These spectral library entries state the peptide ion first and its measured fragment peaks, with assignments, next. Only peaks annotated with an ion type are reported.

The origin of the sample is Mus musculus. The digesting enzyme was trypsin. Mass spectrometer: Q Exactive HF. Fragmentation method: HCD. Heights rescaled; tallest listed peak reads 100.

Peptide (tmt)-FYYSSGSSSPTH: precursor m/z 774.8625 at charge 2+
136.0759	9	Imm-Y
156.0770	100	y1
230.1707	45	tag ion
239.1140	5	y2-H2O
257.1247	21	y2
336.1674	4	y3-H2O
349.2439	8	a1
354.1778	16	y3
377.2385	23	b1
512.3086	4	a2
540.3023	28	b2
675.3717	3	a3
703.3665	19	b3
772.3878	4	b4-H2O
790.3978	13	b4
859.4195	3	b5-H2O
877.4316	4	b5
934.4514	4	b6
993.4866	4	a7
1021.4816	4	b7
Probability correct: 0.99

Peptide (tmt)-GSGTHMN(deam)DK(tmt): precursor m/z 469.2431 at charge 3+
230.1703	77	tag ion
269.1065	6	internal HM
287.1913	7	b1
335.1792	5	b5++
346.2282	5	a2
374.2234	10	b2
376.2752	60	y1
403.2501	7	a3
431.2448	48	b3
491.3025	33	y2
504.2978	75	a4
514.2822	34	b4-H2O
532.2927	100	b4
606.3297	40	y3
641.3569	10	a5
669.3518	7	b5
737.3704	26	y4
Probability correct: 0.99

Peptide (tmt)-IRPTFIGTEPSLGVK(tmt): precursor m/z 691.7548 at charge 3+
120.0810	24	Imm-F
157.0971	14	internal GV
159.0765	7	internal GT
167.0815	12	internal PS-H2O
185.0919	19	internal PS
230.1702	100	tag ion
343.2541	10	b1
376.2751	71	y1
475.3437	16	y2
482.3288	7	b2-NH3
499.3557	7	b2
507.8190	8	b7++
532.3654	70	y3
549.3373	7	b8-H2O++
558.3422	9	b8++
622.8630	13	b9++
645.4496	25	y4
680.4279	8	b4-NH3
732.4812	31	y5
827.4972	15	b5-NH3
829.5347	26	y6
1014.6263	8	b7
Probability correct: 0.99

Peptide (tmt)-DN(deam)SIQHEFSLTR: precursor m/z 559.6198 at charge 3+
120.0810	6	Imm-F
158.0924	13	y1-NH3
175.1190	36	y1
230.1703	12	tag ion
239.1139	11	internal HE-CO
249.0982	22	internal HE-H2O
259.1400	20	y2-NH3
267.1086	16	internal HE
276.1664	8	y2
345.1967	25	b1
372.2239	6	y3-NH3
389.2511	6	y3
460.2238	95	b2
476.2824	15	y4
519.2611	10	a3
529.2454	18	b3-H2O
547.2562	100	b3
623.3510	48	y5
632.3453	25	a4
660.3402	27	b4
734.3829	11	y6-H2O
752.3935	37	y6
760.4039	13	a5
788.3990	31	b5
889.4523	21	y7
Probability correct: 0.99

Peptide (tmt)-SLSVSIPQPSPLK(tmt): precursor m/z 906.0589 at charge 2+
226.1185	25	internal PQ
230.1704	100	tag ion
289.2071	6	a1
317.2017	27	b1
376.2752	48	y1
395.2295	5	internal PSPL
402.2910	12	a2
430.2865	25	b2
489.3240	6	a3
489.3588	3	y2
499.3082	5	b3-H2O
517.3187	40	b3
586.4127	66	y3
588.3917	15	a4
616.3869	35	b4
673.4453	6	y4
675.4251	5	a5
685.4081	36	b5-H2O
703.4190	75	b5
752.4873	4	y5-H2O
770.4976	81	y5
788.5079	11	a6
798.4938	14	b6-H2O
816.5026	16	b6
881.5277	4	y6-NH3
995.6086	43	y7
Probability correct: 0.99